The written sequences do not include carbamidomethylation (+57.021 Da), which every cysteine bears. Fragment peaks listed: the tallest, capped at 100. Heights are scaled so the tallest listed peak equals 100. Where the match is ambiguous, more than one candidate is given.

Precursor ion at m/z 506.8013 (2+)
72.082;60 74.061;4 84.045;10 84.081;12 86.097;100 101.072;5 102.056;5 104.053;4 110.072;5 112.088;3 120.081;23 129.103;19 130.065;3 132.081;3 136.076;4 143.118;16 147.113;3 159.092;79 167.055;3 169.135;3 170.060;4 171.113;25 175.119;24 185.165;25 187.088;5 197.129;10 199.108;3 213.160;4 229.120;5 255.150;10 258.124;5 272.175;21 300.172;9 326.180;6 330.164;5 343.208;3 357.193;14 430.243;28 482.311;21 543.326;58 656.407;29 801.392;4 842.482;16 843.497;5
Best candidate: VAWLLSPAR
Conf.: almost certain, 99%
Modifications: none | Formula: C48H77N13O11 | Theoretical neutral mass: 1011.5866 Da | Share of listed intensity explained: 71% | Precursor neutral mass: 1011.588 Da | Residues the ladder does not order: V1-A2, P7-A8
Identified fragments:
y1 175.12
y3 343.21
y4 430.24
y5 543.33
y6 656.41
y7 842.48
b2 171.11
b3 357.19
y3-NH3 326.18
a2 143.12
int AW 258.12
int WL-CO 272.18
int WL 300.17
immonium V 72.08
immonium L/I 86.10
immonium R-NH3 112.09
immonium W 159.09

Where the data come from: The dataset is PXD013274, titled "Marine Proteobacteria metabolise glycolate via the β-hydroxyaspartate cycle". Source organism: Paracoccus denitrificans PD1222. Recorded for this sample: strain: PD1222; material: cells; time: mid-exponential phase; extract: SDS lysate, tryptic peptides (SP3). Proteins were digested with trypsin. Run on Q Exactive.